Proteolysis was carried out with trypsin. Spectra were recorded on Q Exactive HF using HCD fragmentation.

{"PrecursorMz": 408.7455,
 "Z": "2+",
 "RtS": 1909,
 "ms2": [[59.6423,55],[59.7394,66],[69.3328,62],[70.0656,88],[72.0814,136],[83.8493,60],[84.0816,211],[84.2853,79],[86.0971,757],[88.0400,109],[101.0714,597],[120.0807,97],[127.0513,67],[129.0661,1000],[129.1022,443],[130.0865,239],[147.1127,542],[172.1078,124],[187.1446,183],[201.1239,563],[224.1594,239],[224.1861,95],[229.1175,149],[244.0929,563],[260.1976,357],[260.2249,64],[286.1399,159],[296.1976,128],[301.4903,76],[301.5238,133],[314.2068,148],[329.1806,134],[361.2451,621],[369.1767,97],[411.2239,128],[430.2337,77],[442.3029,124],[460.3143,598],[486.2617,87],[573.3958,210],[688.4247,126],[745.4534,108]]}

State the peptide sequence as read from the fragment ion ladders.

Charge 2+ and m/z 408.7455 put the neutral mass of the precursor at 815.476 Da.

With water plus a proton (19.018) as the starting point, the y ladder from the C-terminus reads:
y1 147.1127: +128.0949 = K
y2 260.1976: +113.0849 = L/I
y3 361.2451: +101.0475 = T
y4 460.3143: +99.0692 = V
y5 573.3958: +113.0815 = L/I
y6 688.4247: +115.0289 = D
y7 745.4534: +57.0287 = G
How far from the last y ion to MH+? 71.03 = A

b-ion series, N-terminus onward, starting at 1.007 (a proton):
b 129.0661: +128.0588 = perhaps Q, or A + G (order unknown)
b 244.0929: +115.0268 = D

It matches AGDIVTLK, which is 815.475 Da by calculation. The masses do not tell L from I, so that choice is not read from the ladders.

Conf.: very high, 99%
Ions assigned: immonium V (72.0814) | immonium K-NH3 (84.0816) | immonium L/I (86.0971) | immonium D (88.0400) | a2 (101.0714) | b2 (129.0661) | y1-H2O (129.1022) | y1-NH3 (130.0865) | y1 (147.1127) | int. VT (201.1239) | int. DI (229.1175) | b3 (244.0929) | y2 (260.1976) | int. GDI (286.1399) | int. IVT-H2O (296.1976) | int. IVT (314.2068) | y3 (361.2451) | y4-H2O (442.3029) | y4 (460.3143) | y5 (573.3958) | y6 (688.4247) | y7 (745.4534)